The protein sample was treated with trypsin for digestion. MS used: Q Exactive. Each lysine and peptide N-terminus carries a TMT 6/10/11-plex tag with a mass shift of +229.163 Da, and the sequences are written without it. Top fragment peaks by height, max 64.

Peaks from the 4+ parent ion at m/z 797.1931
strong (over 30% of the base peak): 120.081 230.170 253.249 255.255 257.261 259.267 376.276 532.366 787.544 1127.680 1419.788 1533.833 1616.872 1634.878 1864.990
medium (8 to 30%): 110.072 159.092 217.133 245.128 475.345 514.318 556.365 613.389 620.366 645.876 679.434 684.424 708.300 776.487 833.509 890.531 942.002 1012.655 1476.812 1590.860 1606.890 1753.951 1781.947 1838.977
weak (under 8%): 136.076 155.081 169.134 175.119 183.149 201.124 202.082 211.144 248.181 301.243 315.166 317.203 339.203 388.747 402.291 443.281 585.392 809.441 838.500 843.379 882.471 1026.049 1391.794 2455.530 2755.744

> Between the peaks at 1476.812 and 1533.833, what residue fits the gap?
The gap amounts to 57.021; the matching residue is glycine (G) at residue mass 57.021.

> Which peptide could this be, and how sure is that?
1) SLKPQDYEGGTFTVSNLGGPFGVK (confident)

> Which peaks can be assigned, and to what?
376.28 -> y1+, 475.35 -> y2+, 532.37 -> y3+, 679.43 -> y4+, 776.49 -> y5+, 388.75 -> y5++, 833.51 -> y6+, 890.53 -> y7+, 317.20 -> b1+, 787.54 -> b3+, 1012.66 -> b5+, 1127.68 -> b6+, 645.88 -> b7++, 1419.79 -> b8+, 1476.81 -> b9+, 1533.83 -> b10+, 1634.88 -> b11+, 1781.95 -> b12+, 942.00 -> b13++, 1616.87 -> b11-H2O+, 882.47 -> b12-H2O++, 1864.99 -> b13-H2O+, 1026.05 -> b15-H2O++, 402.29 -> a2+, 1391.79 -> a8+, 1606.89 -> a11+, 1753.95 -> a12+, 155.08 -> int. GP, 201.12 -> int. TV, 202.08 -> int. SN, 217.13 -> int. PF-CO, 245.13 -> int. PF, 315.17 -> int. SNL, 120.08 -> imm(F), 136.08 -> imm(Y), 230.17 -> intact tag

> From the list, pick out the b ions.
b1, b3, b5, b6, b7, b8, b9, b10, b11, b12 and b13.

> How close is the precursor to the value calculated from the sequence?
That is an error of +1.8 ppm, since the calculated m/z is 797.1917.

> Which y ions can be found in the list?
y1, y2, y3, y4, y5, y6 and y7.

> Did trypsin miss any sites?
The peptide contains none.